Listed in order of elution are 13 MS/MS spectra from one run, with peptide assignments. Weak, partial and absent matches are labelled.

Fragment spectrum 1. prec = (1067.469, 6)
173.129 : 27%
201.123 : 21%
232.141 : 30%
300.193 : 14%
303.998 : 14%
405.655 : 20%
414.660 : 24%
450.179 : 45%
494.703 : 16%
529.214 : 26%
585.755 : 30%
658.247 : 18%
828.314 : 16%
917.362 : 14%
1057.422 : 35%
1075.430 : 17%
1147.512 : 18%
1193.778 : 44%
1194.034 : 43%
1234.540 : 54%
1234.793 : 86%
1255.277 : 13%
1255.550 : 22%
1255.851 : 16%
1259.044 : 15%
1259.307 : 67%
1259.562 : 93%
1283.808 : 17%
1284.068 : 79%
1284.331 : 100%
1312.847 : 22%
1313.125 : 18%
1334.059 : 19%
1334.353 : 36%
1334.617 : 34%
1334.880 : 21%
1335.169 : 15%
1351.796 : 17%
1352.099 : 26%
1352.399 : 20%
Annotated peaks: none made
Sequence: unknown
Neutral mass: 6398.770 Da

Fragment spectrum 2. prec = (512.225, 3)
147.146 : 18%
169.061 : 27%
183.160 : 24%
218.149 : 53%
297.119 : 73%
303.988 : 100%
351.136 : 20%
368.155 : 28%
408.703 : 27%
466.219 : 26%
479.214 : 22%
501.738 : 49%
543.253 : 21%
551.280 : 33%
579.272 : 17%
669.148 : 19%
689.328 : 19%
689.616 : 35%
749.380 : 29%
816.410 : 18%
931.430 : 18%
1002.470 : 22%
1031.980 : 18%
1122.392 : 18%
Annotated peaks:
169.061,b2-H2O
218.149,y2
297.119,b3-H2O
368.155,b4-H2O
408.703,y8++
466.219,y9++
501.738,y10++
551.280,y5
816.410,y8
931.430,y9
1002.470,y10
Sequence: EGQAM[Oxidation]ADAGHFGEAK [0.90]
PTMs: oxidation on M5
Formula: C63H95N19O24S
Protein: Spectrin beta chain (sptbn1, A0AB13A3L2)
Neutral mass: 1533.653 Da

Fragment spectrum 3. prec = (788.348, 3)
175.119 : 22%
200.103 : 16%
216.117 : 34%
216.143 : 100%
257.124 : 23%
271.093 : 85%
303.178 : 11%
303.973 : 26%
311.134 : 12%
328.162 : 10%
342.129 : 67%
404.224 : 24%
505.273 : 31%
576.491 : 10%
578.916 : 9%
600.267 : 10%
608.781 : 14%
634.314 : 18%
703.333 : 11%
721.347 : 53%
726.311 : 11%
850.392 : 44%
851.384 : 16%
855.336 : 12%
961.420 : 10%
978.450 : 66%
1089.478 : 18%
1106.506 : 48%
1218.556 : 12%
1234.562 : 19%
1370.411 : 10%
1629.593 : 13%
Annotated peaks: none made
Sequence: unknown
Neutral mass: 2362.022 Da

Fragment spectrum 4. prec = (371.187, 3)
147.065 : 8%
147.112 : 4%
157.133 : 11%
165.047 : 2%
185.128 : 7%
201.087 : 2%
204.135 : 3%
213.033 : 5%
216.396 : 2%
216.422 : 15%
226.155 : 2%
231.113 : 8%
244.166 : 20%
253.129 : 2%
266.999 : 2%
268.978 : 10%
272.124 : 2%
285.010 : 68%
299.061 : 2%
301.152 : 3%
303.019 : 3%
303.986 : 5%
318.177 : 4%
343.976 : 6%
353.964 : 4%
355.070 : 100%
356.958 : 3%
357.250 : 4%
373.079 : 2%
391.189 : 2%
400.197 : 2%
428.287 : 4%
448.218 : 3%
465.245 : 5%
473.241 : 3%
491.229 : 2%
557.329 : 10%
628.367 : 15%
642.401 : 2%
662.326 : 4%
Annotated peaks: none made
Sequence: none found
Neutral mass: 1110.539 Da

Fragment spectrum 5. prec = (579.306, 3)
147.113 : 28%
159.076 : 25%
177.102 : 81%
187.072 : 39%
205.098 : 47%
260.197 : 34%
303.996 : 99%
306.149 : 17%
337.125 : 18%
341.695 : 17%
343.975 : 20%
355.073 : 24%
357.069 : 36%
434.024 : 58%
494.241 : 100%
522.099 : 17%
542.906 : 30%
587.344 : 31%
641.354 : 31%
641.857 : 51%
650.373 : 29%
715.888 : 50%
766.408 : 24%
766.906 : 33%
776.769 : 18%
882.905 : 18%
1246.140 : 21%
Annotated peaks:
147.113,y1
159.076,AS internal
177.102,a2
205.098,b2
260.197,y2
306.149,b3
587.344,y5
641.354,y12-H2O++
641.857,y12-NH3++
650.373,y12++
715.888,y13++
766.408,y14++
766.906,y14++ iso1
Sequence: GFTMQQASGIKPTELK [0.90]
PTMs: none
Formula: C76H126N20O24S
Protein: Cellular retinaldehyde-binding protein b (rlbp1b, Q6P027)
Neutral mass: 1734.896 Da

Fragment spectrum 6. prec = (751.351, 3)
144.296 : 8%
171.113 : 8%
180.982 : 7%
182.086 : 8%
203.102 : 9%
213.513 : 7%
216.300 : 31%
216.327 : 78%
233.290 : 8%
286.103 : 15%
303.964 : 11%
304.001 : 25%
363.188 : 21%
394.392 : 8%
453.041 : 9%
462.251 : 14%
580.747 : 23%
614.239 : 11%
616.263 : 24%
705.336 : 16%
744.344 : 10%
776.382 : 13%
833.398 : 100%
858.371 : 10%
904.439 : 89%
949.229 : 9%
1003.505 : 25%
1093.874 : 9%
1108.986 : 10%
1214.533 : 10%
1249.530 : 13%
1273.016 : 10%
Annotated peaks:
171.113,AV internal
203.102,b2
363.188,y3
462.251,y4
614.239,b6-NH3
705.336,y6
744.344,b7
776.382,y7
833.398,y8
858.371,b8-NH3
904.439,y9
1003.505,y10
1249.530,b12
Sequence: TTDQANLMSDTAVAGANEVSEK [0.90]
PTMs: none
Formula: C90H150N26O39S
Protein: Gamma1b-synuclein (sncga, Q568R9)
Neutral mass: 2251.031 Da

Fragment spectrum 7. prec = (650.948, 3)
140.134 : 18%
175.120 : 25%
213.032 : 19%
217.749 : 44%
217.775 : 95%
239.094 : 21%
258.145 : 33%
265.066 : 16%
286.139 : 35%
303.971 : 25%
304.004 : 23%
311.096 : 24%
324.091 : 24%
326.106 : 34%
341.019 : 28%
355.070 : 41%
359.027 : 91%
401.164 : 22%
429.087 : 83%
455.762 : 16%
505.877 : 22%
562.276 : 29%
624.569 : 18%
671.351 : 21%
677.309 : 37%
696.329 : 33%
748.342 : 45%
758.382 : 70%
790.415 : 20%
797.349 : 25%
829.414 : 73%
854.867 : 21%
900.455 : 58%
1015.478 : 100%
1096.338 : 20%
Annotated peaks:
175.120,y1
562.276,y4
677.309,y5
696.329,y11++
748.342,y6
797.349,y13++
854.867,y14++
Sequence: [Acetyl]-AEDSDMRNELADMQQR [0.90]
PTMs: acetylation on the N-terminus
Formula: C75H123N25O32S2
Protein: Synaptosomal-associated protein 25-A (snap25a, Q5TZ66)
Neutral mass: 1949.822 Da

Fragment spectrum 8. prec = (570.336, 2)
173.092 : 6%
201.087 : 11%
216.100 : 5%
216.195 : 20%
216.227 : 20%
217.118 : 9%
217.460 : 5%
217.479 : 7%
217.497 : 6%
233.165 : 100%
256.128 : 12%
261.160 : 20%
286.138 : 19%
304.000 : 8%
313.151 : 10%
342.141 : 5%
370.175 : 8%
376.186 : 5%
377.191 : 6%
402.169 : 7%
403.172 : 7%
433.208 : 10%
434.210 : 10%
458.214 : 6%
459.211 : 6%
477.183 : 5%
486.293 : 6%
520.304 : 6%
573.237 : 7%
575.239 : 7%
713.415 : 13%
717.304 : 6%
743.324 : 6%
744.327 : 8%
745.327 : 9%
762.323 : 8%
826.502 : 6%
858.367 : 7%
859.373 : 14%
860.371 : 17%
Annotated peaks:
370.175,b4
Sequence: SANPNKKRPK [0.45] / anything else [0.55]
Neutral mass: 1138.657 Da

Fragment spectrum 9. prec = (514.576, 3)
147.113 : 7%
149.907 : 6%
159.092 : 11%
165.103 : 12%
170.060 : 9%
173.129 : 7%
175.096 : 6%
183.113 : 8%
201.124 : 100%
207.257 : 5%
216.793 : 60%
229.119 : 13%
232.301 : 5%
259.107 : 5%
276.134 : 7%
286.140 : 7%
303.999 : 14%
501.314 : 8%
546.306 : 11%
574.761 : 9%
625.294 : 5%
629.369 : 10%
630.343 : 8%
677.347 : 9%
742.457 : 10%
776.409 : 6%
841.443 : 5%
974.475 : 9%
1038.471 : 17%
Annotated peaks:
147.113,y1
201.124,a2
229.119,b2
276.134,FQ internal
546.306,y4
574.761,y9-H2O++
677.347,y5
776.409,y6
974.475,y8-CH4SO
1038.471,y8
Sequence: DIFQDM[Oxidation]VMYHVK [0.95]
PTMs: oxidation on M6
Formula: C69H104N16O20S2
Protein: Phosphodiesterase (pde6a, Q800E7)
Neutral mass: 1540.706 Da

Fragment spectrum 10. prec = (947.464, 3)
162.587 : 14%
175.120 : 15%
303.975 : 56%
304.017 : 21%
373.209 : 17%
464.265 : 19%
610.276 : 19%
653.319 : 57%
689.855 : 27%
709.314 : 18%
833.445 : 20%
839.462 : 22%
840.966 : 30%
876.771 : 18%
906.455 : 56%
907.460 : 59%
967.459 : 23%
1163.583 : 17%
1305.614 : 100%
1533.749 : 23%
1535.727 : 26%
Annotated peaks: none made
Sequence: no confident match
Neutral mass: 2839.370 Da

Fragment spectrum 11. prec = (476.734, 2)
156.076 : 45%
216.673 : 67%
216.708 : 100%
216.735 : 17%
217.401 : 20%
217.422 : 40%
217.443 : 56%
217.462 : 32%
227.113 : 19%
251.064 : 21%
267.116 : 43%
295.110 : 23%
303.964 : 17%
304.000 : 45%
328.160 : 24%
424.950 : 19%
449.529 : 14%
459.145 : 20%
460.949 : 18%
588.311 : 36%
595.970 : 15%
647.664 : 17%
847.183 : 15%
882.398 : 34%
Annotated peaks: none made
Sequence: no confident match
Neutral mass: 951.453 Da

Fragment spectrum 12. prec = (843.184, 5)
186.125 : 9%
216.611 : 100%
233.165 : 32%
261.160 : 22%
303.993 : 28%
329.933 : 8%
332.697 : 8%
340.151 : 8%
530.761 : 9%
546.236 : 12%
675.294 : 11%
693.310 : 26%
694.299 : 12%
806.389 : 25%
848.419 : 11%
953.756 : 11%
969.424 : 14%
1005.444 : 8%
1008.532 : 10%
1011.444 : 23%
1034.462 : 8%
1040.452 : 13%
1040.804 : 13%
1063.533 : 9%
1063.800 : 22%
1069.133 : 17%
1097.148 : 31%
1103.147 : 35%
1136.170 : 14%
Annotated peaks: none made
Sequence: none found
Neutral mass: 4210.884 Da

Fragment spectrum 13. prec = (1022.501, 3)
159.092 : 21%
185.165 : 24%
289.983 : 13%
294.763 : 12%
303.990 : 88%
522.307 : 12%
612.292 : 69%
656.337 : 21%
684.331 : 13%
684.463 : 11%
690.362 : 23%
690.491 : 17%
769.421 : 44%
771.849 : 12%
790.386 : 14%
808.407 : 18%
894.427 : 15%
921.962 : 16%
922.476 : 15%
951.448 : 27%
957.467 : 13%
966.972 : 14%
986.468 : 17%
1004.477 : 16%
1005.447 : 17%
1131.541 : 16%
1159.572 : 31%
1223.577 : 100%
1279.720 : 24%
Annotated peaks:
612.292,y10++
656.337,b5
769.421,b6
808.407,b14++
921.962,b16++
1004.477,y17++
1159.572,y10-CH4SO
1223.577,y10
Sequence: HLEYLISTTNETNVNIPQM[Oxidation]ADTLFER [0.60] / anything else [0.40]
Neutral mass: 3064.481 Da

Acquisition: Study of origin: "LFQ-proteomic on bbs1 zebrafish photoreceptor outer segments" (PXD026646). The biological source of the sample is Danio rerio. The sample: material: photoreceptor outer segments (retina); genotype: wild type sibling; time: adult, 5 months; extract: sucrose gradient enriched outer segments. Enzyme used for proteolysis: trypsin. The peptide ions were fragmented by HCD; the mass spectrometer was Q Exactive HF.